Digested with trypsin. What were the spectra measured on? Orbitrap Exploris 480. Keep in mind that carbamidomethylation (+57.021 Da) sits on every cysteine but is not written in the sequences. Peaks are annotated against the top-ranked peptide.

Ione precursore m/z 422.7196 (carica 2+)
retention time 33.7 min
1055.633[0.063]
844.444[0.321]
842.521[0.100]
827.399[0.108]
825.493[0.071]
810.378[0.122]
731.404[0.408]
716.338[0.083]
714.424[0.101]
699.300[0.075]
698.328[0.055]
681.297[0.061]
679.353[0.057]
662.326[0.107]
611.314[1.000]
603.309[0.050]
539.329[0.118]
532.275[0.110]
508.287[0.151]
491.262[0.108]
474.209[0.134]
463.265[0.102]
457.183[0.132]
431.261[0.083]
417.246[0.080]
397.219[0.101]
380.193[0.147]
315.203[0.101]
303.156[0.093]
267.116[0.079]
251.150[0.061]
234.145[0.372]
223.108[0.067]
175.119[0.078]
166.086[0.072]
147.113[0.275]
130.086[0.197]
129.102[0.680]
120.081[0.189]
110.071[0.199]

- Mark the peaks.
  - 166.086: y1 +F
- 223.108: y2 +G
- 474.209: y4 +HN
- 716.338: y6 +EI
- 508.287: b4
- 679.353: b6 +NG
- 457.183: y4-17
- 698.328: y6-18
- 491.262: b4-17
- 303.156: b5-17(2+)
- 662.326: b6-17
- 380.193: internal EIH
- 110.071: imm H
- 120.081: imm F

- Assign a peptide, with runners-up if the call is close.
  KEIHNGF
Posterior probability: 0.99